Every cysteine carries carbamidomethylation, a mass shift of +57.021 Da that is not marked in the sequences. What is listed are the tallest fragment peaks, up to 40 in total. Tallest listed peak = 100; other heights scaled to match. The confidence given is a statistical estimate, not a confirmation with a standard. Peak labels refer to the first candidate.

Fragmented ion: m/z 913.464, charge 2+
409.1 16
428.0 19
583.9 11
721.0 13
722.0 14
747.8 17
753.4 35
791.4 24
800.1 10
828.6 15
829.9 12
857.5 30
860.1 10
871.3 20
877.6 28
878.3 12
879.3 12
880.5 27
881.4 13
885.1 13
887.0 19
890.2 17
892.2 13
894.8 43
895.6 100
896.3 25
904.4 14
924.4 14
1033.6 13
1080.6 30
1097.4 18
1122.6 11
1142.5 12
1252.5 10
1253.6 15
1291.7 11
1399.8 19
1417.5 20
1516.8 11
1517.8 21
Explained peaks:
- y3 +VYK, 409.1
- y7, 880.5
- y9 +EI, 1122.6
- y14++, 828.6
- b5, 428.0
- b13, 1417.5
- b14 +V, 1516.8
- prec-H2O++, 904.4
- y7 M+1, 881.4
Peptide matches:
- (ac)-AGSGIFEEILDKDVYK, probability 0.90
Mods: acetylation on the N-terminus
Explained intensity: 19%
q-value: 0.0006
Protein match: NADP-dependent glyceraldehyde-3-phosphate dehydrogenase (KP509_07G028200, A0A8T2UGD2)
Organism: Ceratopteris richardii
Measured neutral mass: 1824.913 Da

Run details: Taxonomy: Ceratopteris richardii. Sample details: run type: fraction series; material: frond extract; extract: native extract, size exclusion chromatography. Proteins were subjected to digestion with trypsin. MS/MS acquired on Orbitrap Fusion. Fragment m/z values are accurate only to about 0.5.